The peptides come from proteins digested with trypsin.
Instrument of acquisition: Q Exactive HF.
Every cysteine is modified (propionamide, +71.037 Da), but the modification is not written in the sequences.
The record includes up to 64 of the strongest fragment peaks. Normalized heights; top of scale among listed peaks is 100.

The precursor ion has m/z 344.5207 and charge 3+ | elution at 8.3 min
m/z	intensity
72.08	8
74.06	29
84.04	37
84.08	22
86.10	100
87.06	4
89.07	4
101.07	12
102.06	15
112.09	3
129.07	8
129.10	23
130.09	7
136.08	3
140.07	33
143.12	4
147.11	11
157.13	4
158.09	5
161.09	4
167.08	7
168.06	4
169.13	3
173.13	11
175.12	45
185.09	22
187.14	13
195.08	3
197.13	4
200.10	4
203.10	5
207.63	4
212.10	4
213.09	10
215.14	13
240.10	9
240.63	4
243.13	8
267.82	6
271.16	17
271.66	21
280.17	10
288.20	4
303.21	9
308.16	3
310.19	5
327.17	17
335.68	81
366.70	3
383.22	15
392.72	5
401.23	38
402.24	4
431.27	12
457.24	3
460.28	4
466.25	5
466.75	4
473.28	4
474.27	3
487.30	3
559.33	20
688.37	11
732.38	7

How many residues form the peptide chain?
Its length is 8 residues.

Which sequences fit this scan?
ETLEQQKR, probability 99%

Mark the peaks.
74.06 (immonium T), 84.04 (immonium E-H2O), 84.08 (immonium K-NH3), 86.10 (immonium L/I), 101.07 (immonium Q), 102.06 (a1), 112.09 (immonium R-NH3), 158.09 (y1-NH3), 175.12 (y1), 187.14 (int(TL-CO)), 197.13 (int(TL-H2O)), 203.10 (a2), 207.63 (y3-NH3 2+), 213.09 (b2-H2O), 215.14 (int(TL)), 243.13 (int(LE)), 267.82 (y6 3+), 271.66 (y4-NH3 2+), 280.17 (y4 2+), 303.21 (y2), 335.68 (y5-H2O 2+), 392.72 (y6-NH3 2+), 401.23 (y6 2+), 431.27 (y3), 559.33 (y4), 688.37 (y5)